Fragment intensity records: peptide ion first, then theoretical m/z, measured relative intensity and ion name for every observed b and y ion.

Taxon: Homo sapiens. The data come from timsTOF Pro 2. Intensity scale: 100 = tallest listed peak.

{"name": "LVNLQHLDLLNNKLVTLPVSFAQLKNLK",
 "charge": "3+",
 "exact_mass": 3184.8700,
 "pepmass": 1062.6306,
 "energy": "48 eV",
 "mz": [1557.936, 1458.868, 1406.826, 1387.769, 1357.820, 1273.726, 1244.736, 1241.244, 1184.702, 1159.683, 1070.646, 1069.638, 1048.615, 1046.599, 971.578, 961.583, 957.083, 915.036, 864.512, 836.014, 818.488, 814.978, 814.515, 758.436, 705.404, 694.388, 679.414, 622.872, 615.419, 568.345, 327.203],
 "i": [38, 24, 44, 26, 24, 44, 29, 58, 29, 15, 16, 26, 42, 12, 27, 13, 48, 56, 100, 67, 40, 28, 55, 29, 13, 47, 47, 61, 24, 32, 40],
 "ann": ["y14", "y13", "b25 2+", "b12", "y12", "b11", "y11", "y22 2+", "y21 2+", "b10", "y19 2+", "b19 2+", "y9", "b9", "b17 2+", "y8", "y17 2+", "b16 2+", "b15 2+", "y15 2+", "b7", "b14 2+", "y7", "b13 2+", "b6", "b12 2+", "y12 2+", "y11 2+", "y5", "b5", "b3"]}

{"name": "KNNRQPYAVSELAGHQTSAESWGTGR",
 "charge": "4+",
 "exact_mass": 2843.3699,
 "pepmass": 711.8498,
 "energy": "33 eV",
 "mz": [1179.539, 1091.535, 1051.480, 972.501, 972.464, 887.411, 863.401, 833.426, 779.374, 764.897, 736.386, 663.321, 658.803, 641.348, 576.289, 536.288, 513.289, 486.754, 451.236, 390.210],
 "i": [18, 22, 8, 18, 8, 48, 9, 55, 50, 79, 19, 37, 17, 33, 41, 100, 39, 27, 8, 28],
 "ann": ["y11", "b20 2+", "y10", "b8", "y19 2+", "y17 2+", "y8", "b15 2+", "y15 2+", "b14 2+", "b13 2+", "y6", "y12 2+", "b5", "y5", "b9 2+", "b4", "b8 2+", "b7 2+", "y4"]}

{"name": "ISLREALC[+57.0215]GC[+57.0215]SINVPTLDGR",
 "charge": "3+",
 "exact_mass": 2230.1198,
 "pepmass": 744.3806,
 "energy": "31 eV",
 "mz": [1573.782, 1247.587, 1160.555, 1071.579, 1059.525, 1000.501, 984.547, 943.503, 871.463, 787.395, 783.472, 757.420, 737.861, 670.388, 658.352, 624.297, 580.781, 561.299, 500.766, 472.255, 470.309, 460.251, 347.167, 329.680, 232.140],
 "i": [9, 9, 9, 10, 13, 4, 9, 28, 25, 16, 10, 9, 11, 23, 100, 15, 21, 21, 10, 28, 21, 12, 11, 11, 14],
 "ann": ["b14", "b11", "b10", "y10", "y19 2+", "b18 2+", "y9", "b8", "y8", "b14 2+", "b7", "y7", "b13 2+", "b6", "y6", "b11 2+", "b10 2+", "y5", "b9 2+", "b8 2+", "b4", "y4", "y3", "y6 2+", "y2"]}

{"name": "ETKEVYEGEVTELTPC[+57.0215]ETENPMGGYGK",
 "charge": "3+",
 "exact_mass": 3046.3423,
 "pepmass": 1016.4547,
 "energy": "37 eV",
 "mz": [1540.641, 1439.593, 1422.615, 1394.632, 1284.062, 1170.015, 1084.977, 1065.474, 1053.467, 1048.472, 879.409, 823.377, 804.886, 770.824, 754.362, 720.300, 709.334, 697.820, 587.304, 533.240, 481.241, 424.219, 204.134],
 "i": [49, 62, 10, 14, 27, 35, 46, 68, 43, 29, 31, 21, 54, 55, 23, 65, 24, 21, 49, 11, 100, 78, 52],
 "ann": ["y14", "y13", "b25 2+", "b12", "b22 2+", "b20 2+", "y20 2+", "b9", "y10", "b18 2+", "b7", "y8", "b14 2+", "y14 2+", "b13 2+", "y13 2+", "y7", "b12 2+", "b5", "b9 2+", "y5", "y4", "y2"]}

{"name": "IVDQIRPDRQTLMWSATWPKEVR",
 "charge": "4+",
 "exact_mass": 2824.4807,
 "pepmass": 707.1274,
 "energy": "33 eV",
 "mz": [1259.653, 1099.562, 1073.574, 1006.523, 955.999, 937.510, 915.505, 814.457, 783.925, 725.430, 718.404, 628.378, 611.339, 547.309, 531.325, 493.775, 407.732, 403.230, 314.692, 274.187],
 "i": [7, 15, 8, 8, 34, 10, 14, 34, 34, 8, 25, 100, 48, 48, 41, 20, 25, 17, 58, 20],
 "ann": ["y10", "b18 2+", "y9", "b17 2+", "b16 2+", "b8", "y7", "y6", "b13 2+", "b6", "b12 2+", "y5", "b10 2+", "b9 2+", "y4", "y8 2+", "y6 2+", "y3", "y5 2+", "y2"]}

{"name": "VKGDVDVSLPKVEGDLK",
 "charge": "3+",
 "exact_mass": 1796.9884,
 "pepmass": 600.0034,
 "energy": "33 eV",
 "mz": [1184.688, 1085.620, 885.504, 788.451, 785.920, 713.383, 614.314, 569.827, 561.288, 400.219],
 "i": [17, 100, 75, 68, 86, 33, 40, 78, 38, 75],
 "ann": ["y11", "y10", "y8", "y7", "y15 2+", "b7", "b6", "b11 2+", "y5", "b4"]}

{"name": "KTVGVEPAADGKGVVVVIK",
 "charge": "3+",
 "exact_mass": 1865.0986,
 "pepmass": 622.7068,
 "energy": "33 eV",
 "mz": [1252.762, 1084.672, 1013.635, 968.505, 898.608, 869.509, 853.478, 841.587, 818.985, 782.441, 769.451, 754.428, 713.492, 691.406, 656.471, 626.885, 614.351, 605.825, 557.402, 485.308, 458.334, 449.808, 359.265, 260.197],
 "i": [10, 47, 23, 25, 12, 44, 57, 36, 59, 12, 95, 10, 41, 48, 39, 35, 24, 33, 100, 10, 25, 50, 37, 29],
 "ann": ["y13", "y11", "y10", "b10", "y9", "y18 2+", "b9", "y8", "y17 2+", "b8", "y16 2+", "b16 2+", "y7", "y14 2+", "y6", "y13 2+", "b6", "b13 2+", "y5", "b5", "y4", "y9 2+", "y3", "y2"]}

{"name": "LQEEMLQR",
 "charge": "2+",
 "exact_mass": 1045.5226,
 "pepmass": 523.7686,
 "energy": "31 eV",
 "mz": [933.446, 872.418, 805.387, 744.360, 676.345, 631.276, 547.302, 500.235, 416.262, 371.193, 303.178, 242.150],
 "i": [13, 1, 100, 2, 46, 6, 47, 4, 24, 9, 12, 8],
 "ann": ["y7", "b7", "y6", "b6", "y5", "b5", "y4", "b4", "y3", "b3", "y2", "b2"]}

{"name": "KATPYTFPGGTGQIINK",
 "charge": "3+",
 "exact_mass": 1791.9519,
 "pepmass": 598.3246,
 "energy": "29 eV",
 "mz": [1306.643, 984.547, 887.495, 830.473, 809.419, 672.404, 662.351, 615.382, 589.796, 561.303, 561.285, 492.777, 487.324, 453.740, 374.240],
 "i": [11, 26, 12, 13, 40, 11, 70, 11, 12, 32, 29, 100, 26, 26, 27],
 "ann": ["b13", "y10", "y9", "y8", "b7", "y6", "b6", "y5", "b12 2+", "b5", "b11 2+", "y10 2+", "y4", "b8 2+", "y3"]}

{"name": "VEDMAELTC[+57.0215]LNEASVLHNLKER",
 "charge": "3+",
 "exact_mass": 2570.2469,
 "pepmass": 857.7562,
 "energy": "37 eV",
 "mz": [1522.834, 1295.707, 1236.597, 1172.075, 1166.664, 1114.562, 1095.627, 1049.428, 1049.042, 1013.523, 949.002, 909.526, 892.460, 889.397, 841.936, 796.442, 788.349, 761.920, 705.378, 675.265, 659.383, 583.836, 548.317, 546.223, 475.186, 432.257, 398.725, 344.145, 229.118],
 "i": [6, 19, 43, 47, 6, 15, 5, 26, 27, 33, 41, 24, 100, 19, 28, 19, 12, 22, 12, 36, 25, 9, 24, 27, 5, 25, 11, 37, 25],
 "ann": ["y13", "y11", "y21 2+", "y20 2+", "y10", "y19 2+", "y9", "b9", "y18 2+", "y17 2+", "y16 2+", "y7", "y15 2+", "b8", "y14 2+", "y6", "b7", "y13 2+", "y12 2+", "b6", "y5", "y10 2+", "y9 2+", "b5", "b4", "y3", "y6 2+", "b3", "b2"]}

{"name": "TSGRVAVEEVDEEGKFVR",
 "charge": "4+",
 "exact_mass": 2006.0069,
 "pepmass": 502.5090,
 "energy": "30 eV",
 "mz": [1336.638, 1272.607, 1207.595, 1143.564, 1078.553, 979.484, 864.457, 800.426, 735.415, 671.383, 606.372, 604.301, 572.315, 549.351, 539.780, 501.278, 490.246, 432.732, 421.256, 402.210, 368.211, 336.195, 303.690],
 "i": [32, 12, 13, 12, 23, 51, 37, 18, 34, 20, 100, 26, 67, 46, 25, 41, 5, 14, 14, 33, 31, 23, 46],
 "ann": ["y11", "b12", "y10", "b11", "y9", "y8", "y7", "b8", "y6", "b7", "y5", "y10 2+", "b6", "y4", "y9 2+", "b5", "y8 2+", "y7 2+", "y3", "b4", "y6 2+", "b7 2+", "y5 2+"]}